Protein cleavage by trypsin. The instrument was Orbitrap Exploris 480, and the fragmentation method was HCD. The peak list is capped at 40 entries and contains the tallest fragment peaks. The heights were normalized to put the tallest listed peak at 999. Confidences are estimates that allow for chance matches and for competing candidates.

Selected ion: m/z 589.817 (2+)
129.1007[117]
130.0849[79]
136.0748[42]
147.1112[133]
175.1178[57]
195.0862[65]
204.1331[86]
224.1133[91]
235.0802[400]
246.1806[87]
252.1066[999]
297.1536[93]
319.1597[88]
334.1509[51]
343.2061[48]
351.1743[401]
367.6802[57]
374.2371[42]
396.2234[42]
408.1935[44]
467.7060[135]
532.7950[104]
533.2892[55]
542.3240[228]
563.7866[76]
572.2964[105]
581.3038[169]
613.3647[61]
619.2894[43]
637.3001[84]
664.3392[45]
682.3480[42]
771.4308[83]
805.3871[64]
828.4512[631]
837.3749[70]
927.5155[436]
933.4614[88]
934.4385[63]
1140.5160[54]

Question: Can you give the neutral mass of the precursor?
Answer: Applying (m/z − 1.00728) × 2 yields 1177.619 Da.

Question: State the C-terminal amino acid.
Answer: K, that is, lysine.

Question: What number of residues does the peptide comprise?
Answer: Residues: 12.

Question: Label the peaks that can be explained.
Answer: {"147.11": "y1", "246.18": "y2", "374.24": "y3", "542.32": "y5", "613.36": "y6", "771.43": "y8", "828.45": "y9", "927.52": "y10", "532.80": "y11(2+)", "252.11": "b2", "351.17": "b3", "408.19": "b4", "637.30": "b7", "319.16": "b7(2+)", "367.68": "b8(2+)", "805.39": "b9", "933.46": "b10", "129.10": "y1-18", "130.08": "y1-17", "235.08": "b2-17", "334.15": "b3-17", "619.29": "b7-18", "224.11": "a2", "581.30": "parent-17(2+)", "297.15": "int. PAQ", "396.22": "int. PAQV"}

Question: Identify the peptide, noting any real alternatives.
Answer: NHVGGTAPAQVK
Probability correct: 0.99

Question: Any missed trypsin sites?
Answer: The peptide contains none.

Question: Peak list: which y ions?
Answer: y1, y2, y3, y5, y6, y8, y9, y10 and y11.

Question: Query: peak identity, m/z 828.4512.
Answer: The ion at m/z 828.4512 is y9, corresponding to the last 9 residues (GGTAPAQVK), charge 1+.